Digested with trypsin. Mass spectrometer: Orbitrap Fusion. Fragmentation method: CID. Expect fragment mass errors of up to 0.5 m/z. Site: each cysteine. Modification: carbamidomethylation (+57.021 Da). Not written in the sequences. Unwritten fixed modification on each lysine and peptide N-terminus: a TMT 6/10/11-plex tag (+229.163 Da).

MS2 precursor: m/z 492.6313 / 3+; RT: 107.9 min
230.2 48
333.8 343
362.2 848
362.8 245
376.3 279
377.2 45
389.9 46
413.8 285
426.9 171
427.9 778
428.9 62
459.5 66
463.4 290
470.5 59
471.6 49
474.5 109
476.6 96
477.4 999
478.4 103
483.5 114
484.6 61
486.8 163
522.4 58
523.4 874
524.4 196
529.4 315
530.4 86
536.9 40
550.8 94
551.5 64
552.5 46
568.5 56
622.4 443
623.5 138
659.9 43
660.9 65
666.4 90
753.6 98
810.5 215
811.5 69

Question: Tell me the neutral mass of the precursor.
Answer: 1474.872 Da, found by subtracting 1.00728 from the m/z and multiplying the difference by 3.

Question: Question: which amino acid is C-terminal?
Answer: That is lysine (K).

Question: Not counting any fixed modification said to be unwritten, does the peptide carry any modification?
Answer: The answer is no.

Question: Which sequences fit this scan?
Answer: SVLHGMVFK
How sure: 99%
Could also be: none found

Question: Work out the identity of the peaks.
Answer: 477.4 b7++, 523.4 y2+, 362.2 b5++, 427.9 b6++, 622.4 y3+, 333.8 b4++, 529.4 b3+, 376.3 y1+, 810.5 y5+, 524.4 y2+ M+1, 486.8 p-H2O+++, 623.5 y3+ M+1, 474.5 y6++, 753.6 y4+, 550.8 b8++, 666.4 b4+, 530.4 b3+ M+1, 811.5 y5+ M+1

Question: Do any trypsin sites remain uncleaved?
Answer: None present.